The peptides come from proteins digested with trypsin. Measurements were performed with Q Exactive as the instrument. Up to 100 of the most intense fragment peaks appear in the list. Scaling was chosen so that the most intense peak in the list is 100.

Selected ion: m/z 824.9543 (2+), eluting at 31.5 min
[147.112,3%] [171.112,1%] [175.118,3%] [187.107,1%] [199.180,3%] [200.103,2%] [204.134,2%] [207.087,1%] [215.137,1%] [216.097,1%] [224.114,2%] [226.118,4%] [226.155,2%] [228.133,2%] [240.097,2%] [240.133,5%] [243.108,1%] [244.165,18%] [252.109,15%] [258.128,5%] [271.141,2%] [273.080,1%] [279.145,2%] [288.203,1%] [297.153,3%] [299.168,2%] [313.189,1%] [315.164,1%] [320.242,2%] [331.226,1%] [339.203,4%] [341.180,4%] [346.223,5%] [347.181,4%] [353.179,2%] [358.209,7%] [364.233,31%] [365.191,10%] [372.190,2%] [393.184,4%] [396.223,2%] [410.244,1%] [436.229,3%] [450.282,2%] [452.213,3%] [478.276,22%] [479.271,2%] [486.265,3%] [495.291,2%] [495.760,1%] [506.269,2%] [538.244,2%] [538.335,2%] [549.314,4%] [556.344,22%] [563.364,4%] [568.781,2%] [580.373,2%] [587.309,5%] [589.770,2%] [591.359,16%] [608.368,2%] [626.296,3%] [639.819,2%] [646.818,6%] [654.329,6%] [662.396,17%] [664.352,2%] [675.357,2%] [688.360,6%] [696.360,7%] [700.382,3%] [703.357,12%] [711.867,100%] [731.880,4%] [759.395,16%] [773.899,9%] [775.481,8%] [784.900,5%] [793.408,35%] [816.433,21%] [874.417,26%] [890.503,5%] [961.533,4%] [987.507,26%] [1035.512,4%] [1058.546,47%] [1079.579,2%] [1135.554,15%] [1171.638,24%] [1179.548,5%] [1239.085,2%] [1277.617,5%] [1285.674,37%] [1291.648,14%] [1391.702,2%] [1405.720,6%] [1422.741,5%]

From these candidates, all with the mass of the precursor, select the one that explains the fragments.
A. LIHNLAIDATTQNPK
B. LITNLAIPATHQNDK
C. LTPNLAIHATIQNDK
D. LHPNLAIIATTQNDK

Option A.

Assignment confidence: 99%
Explained peaks: 147.112 is y1, 199.180 is a2, 224.114 is internal-HN-CO, 226.155 is y2-H2O, 228.133 is internal-NL, 243.108 is internal-QN, 244.165 is y2, 252.109 is internal-HN, 299.168 is internal-NLA, 341.180 is y3-NH3, 346.223 is b3-H2O, 358.209 is y3, 364.233 is b3, 365.191 is internal-IHN, 436.229 is internal-HNLA, 450.282 is a4, 478.276 is b4, 486.265 is y4, 563.364 is a5, 587.309 is y5, 591.359 is b5, 662.396 is b6, 688.360 is y6, 703.357 is y13-NH3 2+, 711.867 is y13 2+, 759.395 is y7, 775.481 is b7, 816.433 is prec-NH3 2+, 874.417 is y8, 890.503 is b8, 961.533 is b9, 987.507 is y9, 1058.546 is y10, 1171.638 is y11, 1285.674 is y12, 1422.741 is y13